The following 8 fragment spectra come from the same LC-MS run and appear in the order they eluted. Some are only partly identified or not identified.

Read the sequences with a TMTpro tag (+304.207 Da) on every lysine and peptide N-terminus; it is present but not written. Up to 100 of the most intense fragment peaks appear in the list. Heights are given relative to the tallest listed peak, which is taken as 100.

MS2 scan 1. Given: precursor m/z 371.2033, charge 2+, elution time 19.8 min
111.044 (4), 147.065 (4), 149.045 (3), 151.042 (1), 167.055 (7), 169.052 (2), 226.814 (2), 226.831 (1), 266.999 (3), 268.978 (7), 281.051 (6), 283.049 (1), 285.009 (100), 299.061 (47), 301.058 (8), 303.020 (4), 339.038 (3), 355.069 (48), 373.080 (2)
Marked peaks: no ion series assigned
Sequences that fit: none found

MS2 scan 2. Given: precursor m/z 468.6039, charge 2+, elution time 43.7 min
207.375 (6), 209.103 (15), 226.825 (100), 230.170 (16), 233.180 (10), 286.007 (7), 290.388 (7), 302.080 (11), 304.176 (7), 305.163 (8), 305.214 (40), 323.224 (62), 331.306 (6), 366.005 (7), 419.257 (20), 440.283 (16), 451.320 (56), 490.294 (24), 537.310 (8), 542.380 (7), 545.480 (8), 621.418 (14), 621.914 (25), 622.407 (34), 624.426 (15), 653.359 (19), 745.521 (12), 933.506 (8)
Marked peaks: no ion series assigned
Sequences that fit: none found

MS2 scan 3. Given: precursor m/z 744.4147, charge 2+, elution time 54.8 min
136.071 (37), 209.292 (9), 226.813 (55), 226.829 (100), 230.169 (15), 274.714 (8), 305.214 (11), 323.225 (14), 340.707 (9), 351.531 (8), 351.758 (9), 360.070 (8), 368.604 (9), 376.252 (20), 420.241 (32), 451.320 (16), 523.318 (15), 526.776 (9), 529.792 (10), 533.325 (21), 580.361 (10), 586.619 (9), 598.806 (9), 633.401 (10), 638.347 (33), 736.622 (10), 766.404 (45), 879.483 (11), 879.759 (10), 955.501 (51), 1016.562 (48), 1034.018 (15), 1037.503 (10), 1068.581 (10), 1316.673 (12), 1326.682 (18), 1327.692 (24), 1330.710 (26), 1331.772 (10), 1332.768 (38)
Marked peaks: 451.32 = y1 | 580.36 = y2 | 955.50 = y5 | 1068.58 = y6 | 420.24 = b1 | 533.33 = b2 | 1037.50 = b6 | 305.21 = whole tag
Sequences that fit: {"DIPDYEK": "30%"}

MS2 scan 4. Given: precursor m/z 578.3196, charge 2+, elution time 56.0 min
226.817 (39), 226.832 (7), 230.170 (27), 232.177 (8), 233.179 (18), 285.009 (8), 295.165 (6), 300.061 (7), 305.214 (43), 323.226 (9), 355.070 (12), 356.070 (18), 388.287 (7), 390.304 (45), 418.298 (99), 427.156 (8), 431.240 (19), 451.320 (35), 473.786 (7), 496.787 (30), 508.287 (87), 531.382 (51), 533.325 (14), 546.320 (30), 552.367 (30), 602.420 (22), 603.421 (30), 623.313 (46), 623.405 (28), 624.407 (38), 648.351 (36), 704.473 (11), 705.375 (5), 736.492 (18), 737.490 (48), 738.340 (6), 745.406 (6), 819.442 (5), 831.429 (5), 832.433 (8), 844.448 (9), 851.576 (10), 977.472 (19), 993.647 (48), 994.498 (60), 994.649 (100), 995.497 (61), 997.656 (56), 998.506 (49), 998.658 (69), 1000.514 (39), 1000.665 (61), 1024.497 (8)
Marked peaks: no ion series assigned
Sequences that fit: no confident match

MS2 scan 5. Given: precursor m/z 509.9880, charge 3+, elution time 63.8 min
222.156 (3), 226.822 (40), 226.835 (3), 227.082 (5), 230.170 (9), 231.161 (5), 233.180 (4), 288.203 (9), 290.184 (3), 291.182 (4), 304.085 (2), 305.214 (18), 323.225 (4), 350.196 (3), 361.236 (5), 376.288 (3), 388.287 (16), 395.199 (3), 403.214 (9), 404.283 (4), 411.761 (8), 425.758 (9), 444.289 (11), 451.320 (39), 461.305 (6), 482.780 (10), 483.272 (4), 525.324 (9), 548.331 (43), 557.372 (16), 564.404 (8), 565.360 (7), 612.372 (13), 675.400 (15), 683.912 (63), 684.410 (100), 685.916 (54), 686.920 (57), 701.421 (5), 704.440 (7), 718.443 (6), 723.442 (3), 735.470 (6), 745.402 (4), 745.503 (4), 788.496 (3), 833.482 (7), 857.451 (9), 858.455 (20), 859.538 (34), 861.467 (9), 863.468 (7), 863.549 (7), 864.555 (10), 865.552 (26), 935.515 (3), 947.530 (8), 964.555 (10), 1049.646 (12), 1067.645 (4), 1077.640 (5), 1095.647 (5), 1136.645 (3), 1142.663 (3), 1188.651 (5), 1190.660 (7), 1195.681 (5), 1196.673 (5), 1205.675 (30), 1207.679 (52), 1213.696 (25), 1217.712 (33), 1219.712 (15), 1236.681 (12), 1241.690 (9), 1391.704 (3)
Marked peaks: 451.32 = y1 | 564.40 = y2 | 1067.65 = y6 | 231.16 = b1^2 | 361.24 = b3^2 | 425.76 = b4^2 | 964.56 = b5 | 482.78 = b5^2 | 1077.64 = b6 | 525.32 = y6-18^2 | 557.37 = b2-17 | 704.44 = b3-17 | 833.48 = b4-17 | 947.53 = b5-17 | 1049.65 = a6 | 305.21 = whole tag
Sequences that fit: {"RLFENLK": "70%"}

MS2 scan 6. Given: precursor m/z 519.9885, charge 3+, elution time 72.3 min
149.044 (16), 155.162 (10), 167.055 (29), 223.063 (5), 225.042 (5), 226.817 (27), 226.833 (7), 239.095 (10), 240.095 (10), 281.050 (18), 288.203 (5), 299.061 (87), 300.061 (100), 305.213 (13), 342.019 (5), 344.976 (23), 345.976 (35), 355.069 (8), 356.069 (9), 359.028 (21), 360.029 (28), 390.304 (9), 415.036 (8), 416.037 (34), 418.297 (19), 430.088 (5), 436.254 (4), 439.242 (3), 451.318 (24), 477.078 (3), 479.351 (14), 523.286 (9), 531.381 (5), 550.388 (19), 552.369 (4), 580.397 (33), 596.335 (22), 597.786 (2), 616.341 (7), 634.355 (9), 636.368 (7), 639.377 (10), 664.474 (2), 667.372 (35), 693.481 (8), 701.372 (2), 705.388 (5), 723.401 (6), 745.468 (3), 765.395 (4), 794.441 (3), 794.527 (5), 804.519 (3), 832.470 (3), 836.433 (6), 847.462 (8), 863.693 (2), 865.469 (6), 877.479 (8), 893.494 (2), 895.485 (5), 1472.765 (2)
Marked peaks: 451.32 = y1 | 550.39 = y2 | 436.25 = b1 | 523.29 = b2 | 636.37 = b3 | 723.40 = b4 | 794.44 = b5 | 895.49 = b6 | 705.39 = b4-18 | 877.48 = b6-18 | 305.21 = whole tag
Sequences that fit: {"MSISATLVK": "90%"}
Modified residues: only the fixed ones; Elemental formula: C57[13C]14H126N12[15N]4O19S; Monoisotopic mass: 1556.9457 Da; Bonds covered: 8 of 8; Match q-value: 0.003

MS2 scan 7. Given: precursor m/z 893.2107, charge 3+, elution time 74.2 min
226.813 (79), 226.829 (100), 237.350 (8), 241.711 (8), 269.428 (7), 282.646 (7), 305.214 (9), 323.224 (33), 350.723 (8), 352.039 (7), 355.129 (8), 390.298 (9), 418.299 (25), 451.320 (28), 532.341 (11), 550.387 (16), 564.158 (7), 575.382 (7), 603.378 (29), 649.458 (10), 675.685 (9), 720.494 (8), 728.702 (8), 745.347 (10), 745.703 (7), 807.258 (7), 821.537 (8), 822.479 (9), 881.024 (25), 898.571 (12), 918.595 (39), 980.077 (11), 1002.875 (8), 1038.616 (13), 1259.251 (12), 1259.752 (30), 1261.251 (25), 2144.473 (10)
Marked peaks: no ion series assigned
Sequences that fit: none found

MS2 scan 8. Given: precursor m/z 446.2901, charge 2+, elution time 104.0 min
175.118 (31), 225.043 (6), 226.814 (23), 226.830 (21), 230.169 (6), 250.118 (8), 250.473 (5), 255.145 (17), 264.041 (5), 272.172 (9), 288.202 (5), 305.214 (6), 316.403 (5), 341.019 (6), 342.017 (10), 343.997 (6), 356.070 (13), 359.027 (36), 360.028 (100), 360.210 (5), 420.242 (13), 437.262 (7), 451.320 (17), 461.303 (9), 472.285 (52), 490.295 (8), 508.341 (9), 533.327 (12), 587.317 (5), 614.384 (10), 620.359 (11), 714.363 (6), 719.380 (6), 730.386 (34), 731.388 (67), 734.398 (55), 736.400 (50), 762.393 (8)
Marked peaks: no ion series assigned
Sequences that fit: no confident match

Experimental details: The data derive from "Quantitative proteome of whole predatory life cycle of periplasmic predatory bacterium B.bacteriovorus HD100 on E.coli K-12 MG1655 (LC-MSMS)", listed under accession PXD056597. The sample material stems from Bdellovibrio bacteriovorus HD100. enzyme=trypsin. The instrument was Orbitrap Fusion Lumos.